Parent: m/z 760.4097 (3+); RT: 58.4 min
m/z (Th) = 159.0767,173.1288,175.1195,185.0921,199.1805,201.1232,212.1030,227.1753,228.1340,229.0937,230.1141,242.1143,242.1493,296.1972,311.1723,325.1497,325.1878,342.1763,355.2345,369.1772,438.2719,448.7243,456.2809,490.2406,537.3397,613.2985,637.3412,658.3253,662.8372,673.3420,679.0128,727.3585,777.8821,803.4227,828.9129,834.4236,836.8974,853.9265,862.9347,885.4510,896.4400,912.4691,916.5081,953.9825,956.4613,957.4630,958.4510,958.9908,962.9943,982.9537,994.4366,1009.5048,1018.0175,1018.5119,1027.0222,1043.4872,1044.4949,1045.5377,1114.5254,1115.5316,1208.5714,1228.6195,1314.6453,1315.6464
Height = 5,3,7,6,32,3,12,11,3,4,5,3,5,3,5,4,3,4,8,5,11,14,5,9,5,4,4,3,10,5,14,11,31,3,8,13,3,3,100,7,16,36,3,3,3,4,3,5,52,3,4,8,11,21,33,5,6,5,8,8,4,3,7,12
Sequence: LIQTVGLTEVTIDYSRPSMR, probability 99%
Monoisotopic mass: 2278.1991 Da
Cleavages seen: 12 of 19
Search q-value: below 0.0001
Measured neutral mass: 2278.207 Da
Order taken from the database: T11-D13, Y14-R16, P17-M19
Peak annotations:
m/z 173.13: internal TV-28
m/z 175.12: y(1)
m/z 185.09: internal PS
m/z 199.18: a(2)
m/z 201.12: internal TV
m/z 212.10: internal QT-18
m/z 227.18: b(2)
m/z 230.11: internal QT
m/z 242.15: internal IQ
m/z 355.23: b(3)
m/z 438.27: b(4)-18
m/z 448.72: y(7)(2+)
m/z 456.28: b(4)
m/z 490.24: y(4)
m/z 537.34: b(5)-18
m/z 613.30: y(10)(2+)
m/z 662.84: y(11)(2+)
m/z 727.36: y(12)(2+)
m/z 777.88: y(13)(2+)
m/z 834.42: y(14)(2+)
m/z 853.93: y(15)-18(2+)
m/z 862.93: y(15)(2+)
m/z 896.44: y(7)
m/z 912.47: y(16)(2+)
m/z 953.98: y(17)-18(2+)
m/z 962.99: y(17)(2+)
m/z 994.44: y(8)-17
m/z 1018.02: y(18)-18(2+)
m/z 1018.51: y(18)-17(2+)
m/z 1027.02: y(18)(2+)
m/z 1208.57: y(10)-17

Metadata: Taxon: Maribacter sp. MAR_2009_72. Recorded for this sample: strain: MAR_2009_72 (DSM 29384); material: cells; medium: HaHa_100V with 0.3 g/L casamino acids; treatment: galactose; dose: 2 g/L; time: harvest at OD600 0.25. The digesting enzyme was trypsin. Acquisition details: instrument Q Exactive HF, fragmentation HCD.